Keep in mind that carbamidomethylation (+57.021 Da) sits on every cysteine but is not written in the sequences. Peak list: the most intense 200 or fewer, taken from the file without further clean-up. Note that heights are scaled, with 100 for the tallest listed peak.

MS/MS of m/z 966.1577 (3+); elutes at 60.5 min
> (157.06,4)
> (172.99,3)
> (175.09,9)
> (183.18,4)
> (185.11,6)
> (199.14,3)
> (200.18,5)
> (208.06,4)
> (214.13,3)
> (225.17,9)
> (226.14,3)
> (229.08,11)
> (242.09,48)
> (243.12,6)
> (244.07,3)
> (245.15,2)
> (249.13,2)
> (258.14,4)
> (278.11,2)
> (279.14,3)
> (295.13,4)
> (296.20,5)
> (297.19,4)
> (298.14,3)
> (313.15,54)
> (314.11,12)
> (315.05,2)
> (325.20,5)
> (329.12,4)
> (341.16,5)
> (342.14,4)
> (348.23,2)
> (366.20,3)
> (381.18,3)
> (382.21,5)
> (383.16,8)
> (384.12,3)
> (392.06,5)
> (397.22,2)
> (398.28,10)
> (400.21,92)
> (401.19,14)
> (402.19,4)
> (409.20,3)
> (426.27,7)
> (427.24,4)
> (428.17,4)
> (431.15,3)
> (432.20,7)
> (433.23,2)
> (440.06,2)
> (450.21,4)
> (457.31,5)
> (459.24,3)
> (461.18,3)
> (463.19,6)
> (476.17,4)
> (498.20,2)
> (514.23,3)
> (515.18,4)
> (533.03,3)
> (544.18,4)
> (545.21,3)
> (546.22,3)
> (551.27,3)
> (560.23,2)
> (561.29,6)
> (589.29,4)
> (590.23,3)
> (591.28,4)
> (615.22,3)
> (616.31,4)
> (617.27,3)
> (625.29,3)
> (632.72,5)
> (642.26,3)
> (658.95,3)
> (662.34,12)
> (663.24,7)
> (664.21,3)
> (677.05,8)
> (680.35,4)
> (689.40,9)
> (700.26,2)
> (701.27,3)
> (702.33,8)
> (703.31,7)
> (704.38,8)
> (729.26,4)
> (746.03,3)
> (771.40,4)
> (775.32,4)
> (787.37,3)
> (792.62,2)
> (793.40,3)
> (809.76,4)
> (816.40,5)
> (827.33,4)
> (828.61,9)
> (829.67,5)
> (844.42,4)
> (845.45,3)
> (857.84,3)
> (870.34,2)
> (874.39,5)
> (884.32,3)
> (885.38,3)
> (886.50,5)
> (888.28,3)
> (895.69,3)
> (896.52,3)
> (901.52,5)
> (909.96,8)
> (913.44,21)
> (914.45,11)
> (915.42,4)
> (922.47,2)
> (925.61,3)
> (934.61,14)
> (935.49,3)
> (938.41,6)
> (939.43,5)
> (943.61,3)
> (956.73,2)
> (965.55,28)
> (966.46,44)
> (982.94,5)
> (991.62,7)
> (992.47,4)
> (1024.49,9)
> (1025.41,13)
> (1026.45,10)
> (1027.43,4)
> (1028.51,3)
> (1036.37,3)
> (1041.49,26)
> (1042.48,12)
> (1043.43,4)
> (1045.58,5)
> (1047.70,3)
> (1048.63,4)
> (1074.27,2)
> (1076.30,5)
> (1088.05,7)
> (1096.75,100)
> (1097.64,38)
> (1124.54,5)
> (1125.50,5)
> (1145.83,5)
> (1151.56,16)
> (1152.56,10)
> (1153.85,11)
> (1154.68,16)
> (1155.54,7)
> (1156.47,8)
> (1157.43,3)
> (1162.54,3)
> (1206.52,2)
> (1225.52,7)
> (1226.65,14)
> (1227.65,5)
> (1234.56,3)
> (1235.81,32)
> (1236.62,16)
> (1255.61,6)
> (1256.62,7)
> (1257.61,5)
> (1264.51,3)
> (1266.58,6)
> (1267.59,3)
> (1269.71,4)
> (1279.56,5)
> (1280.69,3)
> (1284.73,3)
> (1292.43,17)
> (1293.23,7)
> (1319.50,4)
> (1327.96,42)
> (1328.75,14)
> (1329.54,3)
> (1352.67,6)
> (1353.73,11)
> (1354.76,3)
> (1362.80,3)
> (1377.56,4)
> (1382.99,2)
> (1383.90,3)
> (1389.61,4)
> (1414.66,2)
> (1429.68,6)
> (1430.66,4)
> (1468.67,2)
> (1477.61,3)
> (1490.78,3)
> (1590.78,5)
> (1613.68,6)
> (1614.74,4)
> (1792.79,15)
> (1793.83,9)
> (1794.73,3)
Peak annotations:
175.09 → y1 +R
400.21 → y3 +PQ
515.18 → y4 +D
616.31 → y5 +T
729.26 → y6 +L
816.40 → y7 +S
913.44 → y8 +P
1041.49 → y9 +Q
1156.47 → y10 +D
1269.71 → y11 +L
828.61 → y14(2+) +RET
934.61 → y16(2+) +PD
1096.75 → y19(2+) +PIN
1153.85 → y20(2+) +D
1235.81 → y21(2+) +Y
1292.43 → y22(2+) +L
1327.96 → y23(2+) +A
242.09 → b2 +LQ
313.15 → b3 +A
426.27 → b4 +L
589.29 → b5 +Y
704.38 → b6 +D
383.16 → y3-NH3
1024.49 → y9-NH3
1353.73 → y12-NH3
677.05 → y12-H2O(2+)
1226.65 → y21-H2O(2+)
225.17 → b2-NH3
214.13 → a2
398.28 → a4
384.12 → y3-NH3 M+1
401.19 → y3 M+1
1042.48 → y9 M+1
1157.43 → y10 M+1
1354.76 → y12-NH3 M+1
Interpretation: LQALYDPINPDRETLDQPSLTDPQR isolated at M+1 (prob. 0.90)
Modified residues: none; Explained intensity: 42%; From protein: Transmembrane protein 143 (TMEM143, Q96AN5); Residues: 122-146; Observed mass: 2895.451 Da (M+1 peak)

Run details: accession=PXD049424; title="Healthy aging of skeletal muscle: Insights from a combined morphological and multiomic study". Organism(s): Homo sapiens. Recorded for this sample: material: skeletal muscle biopsy; clinical group: healthy (no neuromuscular disorder); extract: whole tissue protein lysate, tryptic digest. Digestion protease: trypsin. Mass spectrometer Orbitrap Fusion Lumos, fragmentation HCD. Fragment m/z values are accurate only to about 0.5.